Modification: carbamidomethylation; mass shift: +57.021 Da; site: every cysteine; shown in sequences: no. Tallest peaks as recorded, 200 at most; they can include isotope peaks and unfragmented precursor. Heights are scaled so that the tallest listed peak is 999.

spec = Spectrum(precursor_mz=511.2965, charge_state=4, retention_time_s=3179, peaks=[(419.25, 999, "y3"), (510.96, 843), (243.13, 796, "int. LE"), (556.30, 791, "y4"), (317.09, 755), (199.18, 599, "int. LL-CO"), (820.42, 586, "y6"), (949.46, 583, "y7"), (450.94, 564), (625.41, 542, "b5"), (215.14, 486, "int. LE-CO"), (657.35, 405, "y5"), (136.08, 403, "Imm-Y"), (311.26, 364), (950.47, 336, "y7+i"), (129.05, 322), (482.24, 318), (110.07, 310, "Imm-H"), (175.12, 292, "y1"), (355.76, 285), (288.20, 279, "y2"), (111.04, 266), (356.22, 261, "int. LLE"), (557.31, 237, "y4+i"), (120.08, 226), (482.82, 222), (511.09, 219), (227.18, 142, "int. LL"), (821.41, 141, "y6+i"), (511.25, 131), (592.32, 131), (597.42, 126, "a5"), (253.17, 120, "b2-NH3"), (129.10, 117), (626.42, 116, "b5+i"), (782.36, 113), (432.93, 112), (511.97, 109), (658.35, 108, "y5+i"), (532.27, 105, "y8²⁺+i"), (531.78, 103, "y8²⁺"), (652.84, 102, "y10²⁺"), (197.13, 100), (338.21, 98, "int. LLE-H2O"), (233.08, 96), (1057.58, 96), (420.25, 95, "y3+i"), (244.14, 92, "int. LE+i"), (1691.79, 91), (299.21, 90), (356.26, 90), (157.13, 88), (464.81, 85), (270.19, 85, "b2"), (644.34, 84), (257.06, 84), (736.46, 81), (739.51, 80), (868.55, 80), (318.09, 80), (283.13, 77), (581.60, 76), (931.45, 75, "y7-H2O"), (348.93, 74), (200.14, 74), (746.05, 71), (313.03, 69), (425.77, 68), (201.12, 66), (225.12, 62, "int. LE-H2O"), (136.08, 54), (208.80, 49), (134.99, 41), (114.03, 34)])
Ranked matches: {"LRKNLLELIEYTHMLR": "confident, 99%"}
Calculated mass: 2041.1507 Da | Explained intensity: 57% | Cleavages seen: 11 of 15

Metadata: Species of origin: Homo sapiens. Enzymatic digestion was performed using trypsin. Note that fragmentation was by HCD.